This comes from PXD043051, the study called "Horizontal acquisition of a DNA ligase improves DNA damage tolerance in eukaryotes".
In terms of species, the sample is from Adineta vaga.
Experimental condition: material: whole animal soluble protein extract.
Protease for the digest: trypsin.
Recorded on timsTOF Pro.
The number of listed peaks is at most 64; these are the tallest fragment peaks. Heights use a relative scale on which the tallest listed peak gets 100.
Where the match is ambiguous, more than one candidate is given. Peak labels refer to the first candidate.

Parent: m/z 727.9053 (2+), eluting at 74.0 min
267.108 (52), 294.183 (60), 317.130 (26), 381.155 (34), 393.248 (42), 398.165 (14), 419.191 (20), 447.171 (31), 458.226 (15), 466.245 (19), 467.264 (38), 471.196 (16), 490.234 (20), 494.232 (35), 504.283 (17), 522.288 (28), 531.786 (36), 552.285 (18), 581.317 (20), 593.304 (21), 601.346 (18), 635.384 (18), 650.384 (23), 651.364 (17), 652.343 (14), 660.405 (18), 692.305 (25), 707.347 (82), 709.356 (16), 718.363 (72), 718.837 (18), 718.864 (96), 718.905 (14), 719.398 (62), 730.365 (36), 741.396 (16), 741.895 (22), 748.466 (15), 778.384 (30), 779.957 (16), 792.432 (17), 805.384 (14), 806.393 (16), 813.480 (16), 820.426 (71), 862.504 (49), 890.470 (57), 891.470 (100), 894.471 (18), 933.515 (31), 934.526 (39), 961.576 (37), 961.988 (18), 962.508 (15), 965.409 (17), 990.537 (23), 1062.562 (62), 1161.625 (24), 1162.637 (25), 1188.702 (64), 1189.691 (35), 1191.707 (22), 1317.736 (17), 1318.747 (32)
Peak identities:
294.183	y2
393.248	y3
522.288	y4
635.384	y5
748.466	y6
862.504	y7
961.576	y8
1188.702	y10
1317.736	y11
267.108	b2
381.155	b3
494.232	b4
593.304	b5
707.347	b6
820.426	b7
933.515	b8
467.264	b8^2
1062.562	b9
531.786	b9^2
1161.625	b10
581.317	b10^2
504.283	y4-H2O
466.245	a4
792.432	a7
718.905	precursor-H2O^2
719.398	precursor-NH3^2
1162.637	b10 iso1
Call: HENLVNLIEVFK (confidence 99%)
Elemental formula: C67H107N17O19
Theoretical neutral mass: 1453.7929 Da
Precursor mass error: +2.2 ppm
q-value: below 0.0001
Observed mass: 1453.796 Da